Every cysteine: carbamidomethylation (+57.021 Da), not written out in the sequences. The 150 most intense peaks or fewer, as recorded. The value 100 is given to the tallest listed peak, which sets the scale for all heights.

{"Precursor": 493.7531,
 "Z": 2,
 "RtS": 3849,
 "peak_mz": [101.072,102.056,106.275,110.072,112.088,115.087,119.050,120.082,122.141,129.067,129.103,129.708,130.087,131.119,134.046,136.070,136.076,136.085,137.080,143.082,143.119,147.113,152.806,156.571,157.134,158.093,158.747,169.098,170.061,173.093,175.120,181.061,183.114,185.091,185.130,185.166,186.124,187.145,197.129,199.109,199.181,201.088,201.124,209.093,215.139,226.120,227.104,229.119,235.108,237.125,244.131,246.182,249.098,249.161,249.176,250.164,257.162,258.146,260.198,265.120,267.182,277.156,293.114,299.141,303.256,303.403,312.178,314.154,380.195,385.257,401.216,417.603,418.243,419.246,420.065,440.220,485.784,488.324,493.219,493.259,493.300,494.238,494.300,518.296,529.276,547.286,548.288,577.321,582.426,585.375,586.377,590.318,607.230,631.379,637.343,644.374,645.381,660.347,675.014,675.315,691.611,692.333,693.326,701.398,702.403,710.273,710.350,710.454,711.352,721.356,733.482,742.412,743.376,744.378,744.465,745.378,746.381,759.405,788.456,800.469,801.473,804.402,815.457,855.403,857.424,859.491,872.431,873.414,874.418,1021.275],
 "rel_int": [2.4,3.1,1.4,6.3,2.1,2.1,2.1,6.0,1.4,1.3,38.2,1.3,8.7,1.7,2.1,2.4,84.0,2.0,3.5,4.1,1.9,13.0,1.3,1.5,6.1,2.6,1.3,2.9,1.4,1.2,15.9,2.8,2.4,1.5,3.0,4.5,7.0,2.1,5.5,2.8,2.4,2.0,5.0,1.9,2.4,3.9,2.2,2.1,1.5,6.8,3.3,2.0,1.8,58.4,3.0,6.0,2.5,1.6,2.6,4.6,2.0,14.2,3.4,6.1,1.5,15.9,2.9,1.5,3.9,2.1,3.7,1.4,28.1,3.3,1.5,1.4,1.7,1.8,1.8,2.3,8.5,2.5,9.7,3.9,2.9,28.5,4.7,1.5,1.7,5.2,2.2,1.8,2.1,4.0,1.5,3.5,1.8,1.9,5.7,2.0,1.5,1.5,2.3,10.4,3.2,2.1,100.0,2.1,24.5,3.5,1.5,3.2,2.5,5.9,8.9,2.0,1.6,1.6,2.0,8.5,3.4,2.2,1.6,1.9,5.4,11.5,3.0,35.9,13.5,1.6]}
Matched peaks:
ion	m/z
y1	175.120
y4	418.243
y5	547.286
y6	710.350
y7	873.414
b2	277.156
b3	440.220
y1-NH3	158.093
y2-NH3	257.162
y4-NH3	401.216
y5-H2O	529.276
y6-H2O	692.333
y6-NH3	693.326
y7-H2O	855.403
a2	249.161
internal YE-CO	265.120
internal YE	293.114
imm E	102.056
imm R-NH3	112.088
imm Y	136.076
imm Y isotope	137.080
a2 isotope	250.164
y4 isotope	419.246
y5 isotope	548.288
y6 isotope	711.352
y7 isotope	874.418
Call: IYYEGSVR
Posterior probability: 0.99
Competing matches: none close
Calculated mass: 985.4869 Da | Precursor error: +4.8 ppm | Explained intensity: 54% | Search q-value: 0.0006
Probable second peptide in the scan: KDLLSANVK, charge 2, m/z 494.30; its peaks: y1 147.113, b2 244.131, y2 246.182, y5 518.296, y6 631.379, b7 742.412, y7 744.465, y8 859.491

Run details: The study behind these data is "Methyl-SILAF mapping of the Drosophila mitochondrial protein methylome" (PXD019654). The sample was sourced from Drosophila melanogaster. The sample was digested using trypsin. Peptides were fragmented with HCD.